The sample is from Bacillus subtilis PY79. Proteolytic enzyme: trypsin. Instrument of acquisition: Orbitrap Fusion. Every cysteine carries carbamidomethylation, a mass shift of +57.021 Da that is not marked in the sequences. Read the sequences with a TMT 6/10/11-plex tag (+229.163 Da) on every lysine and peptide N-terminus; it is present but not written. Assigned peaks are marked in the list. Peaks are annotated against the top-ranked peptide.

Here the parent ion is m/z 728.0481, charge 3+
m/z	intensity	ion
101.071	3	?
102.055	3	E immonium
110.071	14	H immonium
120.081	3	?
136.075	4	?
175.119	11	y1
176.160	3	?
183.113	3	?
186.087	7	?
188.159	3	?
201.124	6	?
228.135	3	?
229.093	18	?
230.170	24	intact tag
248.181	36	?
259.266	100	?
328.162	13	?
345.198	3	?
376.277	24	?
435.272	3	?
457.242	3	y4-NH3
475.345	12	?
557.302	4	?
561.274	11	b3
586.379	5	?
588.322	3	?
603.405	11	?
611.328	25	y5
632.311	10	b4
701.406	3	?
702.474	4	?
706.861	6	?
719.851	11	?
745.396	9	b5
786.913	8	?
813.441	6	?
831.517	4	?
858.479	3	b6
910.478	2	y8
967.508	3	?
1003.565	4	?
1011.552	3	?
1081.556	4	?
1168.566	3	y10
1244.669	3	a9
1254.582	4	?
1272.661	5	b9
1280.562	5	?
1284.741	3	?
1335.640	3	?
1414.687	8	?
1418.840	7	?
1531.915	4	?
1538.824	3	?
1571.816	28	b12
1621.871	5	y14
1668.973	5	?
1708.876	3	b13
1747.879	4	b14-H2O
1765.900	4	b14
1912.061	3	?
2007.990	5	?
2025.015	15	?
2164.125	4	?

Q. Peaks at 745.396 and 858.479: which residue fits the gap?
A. Delta = 113.083; match: leucine or isoleucine (L/I) (residue mass 113.084).

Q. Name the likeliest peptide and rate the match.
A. ESDAILREEIAN[Deamidated]HGLER [firm, 98%]